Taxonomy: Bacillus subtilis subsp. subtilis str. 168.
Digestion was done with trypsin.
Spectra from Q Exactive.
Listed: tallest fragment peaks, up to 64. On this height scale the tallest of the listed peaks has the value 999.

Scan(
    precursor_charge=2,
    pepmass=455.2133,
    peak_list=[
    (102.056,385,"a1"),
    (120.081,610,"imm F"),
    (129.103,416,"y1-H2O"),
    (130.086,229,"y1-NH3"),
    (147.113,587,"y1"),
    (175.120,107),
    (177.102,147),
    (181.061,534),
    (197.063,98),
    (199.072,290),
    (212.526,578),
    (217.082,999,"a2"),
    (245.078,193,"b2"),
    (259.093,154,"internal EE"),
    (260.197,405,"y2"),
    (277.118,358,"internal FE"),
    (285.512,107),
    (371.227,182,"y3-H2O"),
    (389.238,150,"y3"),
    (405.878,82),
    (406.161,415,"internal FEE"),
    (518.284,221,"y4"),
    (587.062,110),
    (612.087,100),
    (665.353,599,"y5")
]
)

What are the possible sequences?
EDFEEIK
Conf.: 0.99
Alternative assignments: nothing close

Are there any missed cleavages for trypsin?
No, none.

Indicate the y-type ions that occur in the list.
y1, y2, y3, y4 and y5.

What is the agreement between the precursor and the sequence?
A theoretical m/z of 455.2136 puts the error at -0.7 ppm.

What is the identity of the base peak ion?
m/z: 217.082 | Ion: a2 | Description: the first 2 residues (ED), charge 1+, minus CO